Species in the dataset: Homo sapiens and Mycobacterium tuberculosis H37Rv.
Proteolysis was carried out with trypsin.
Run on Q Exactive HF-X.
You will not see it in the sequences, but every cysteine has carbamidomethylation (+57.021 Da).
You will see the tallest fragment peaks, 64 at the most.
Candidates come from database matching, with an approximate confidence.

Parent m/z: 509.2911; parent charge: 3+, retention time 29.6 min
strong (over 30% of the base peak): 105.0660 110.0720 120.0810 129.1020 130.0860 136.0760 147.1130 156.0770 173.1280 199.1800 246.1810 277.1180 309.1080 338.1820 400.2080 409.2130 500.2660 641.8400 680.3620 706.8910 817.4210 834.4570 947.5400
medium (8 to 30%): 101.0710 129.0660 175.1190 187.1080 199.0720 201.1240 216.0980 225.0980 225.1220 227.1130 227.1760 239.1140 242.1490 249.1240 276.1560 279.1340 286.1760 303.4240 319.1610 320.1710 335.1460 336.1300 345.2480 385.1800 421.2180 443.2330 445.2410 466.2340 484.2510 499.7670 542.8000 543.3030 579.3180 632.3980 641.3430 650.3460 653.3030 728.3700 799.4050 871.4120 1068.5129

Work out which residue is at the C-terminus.
The residue is lysine (K).

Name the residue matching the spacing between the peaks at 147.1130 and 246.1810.
The residue mass of valine (V) is 99.0684, which matches the gap of 99.0680.

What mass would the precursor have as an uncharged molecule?
In daltons, 1524.851, from (m/z − 1.00728) × 3.

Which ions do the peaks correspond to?
147.1130: y1
246.1810: y2
345.2480: y3
173.1280: y3^2
632.3980: y6
834.4570: y8
947.5400: y9
542.8000: y10^2
650.3460: y12^2
706.8910: y13^2
227.1760: b2
579.3180: b5
129.1020: y1-H2O
130.0860: y1-NH3
817.4210: y8-NH3
409.2130: y8-NH3^2
641.3430: y12-H2O^2
641.8400: y12-NH3^2
199.1800: a2
187.1080: int SV
201.1240: int IS
216.0980: int QS
225.0980: int SH
242.1490: int LQ
286.1760: int SVV
320.1710: int SHI-H2O
338.1820: int SHI
101.0710: Imm-Q
110.0720: Imm-H
543.3030: y10^2+i

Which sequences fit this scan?
ILQSHISDTSVVVK
Est. probability: 0.99

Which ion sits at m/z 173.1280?
What appears at m/z 173.1280 is y3^2, namely the last 3 residues (VVK), charge 2+.

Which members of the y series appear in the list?
y1, y2, y3, y6, y8, y9, y10, y12 and y13.

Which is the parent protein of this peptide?
Keratin, type II cuticular Hb3 (KRT83, P78385, Homo sapiens), residues 254 to 267; number of other genes with the same peptide: 1.

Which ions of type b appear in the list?
b2 and b5.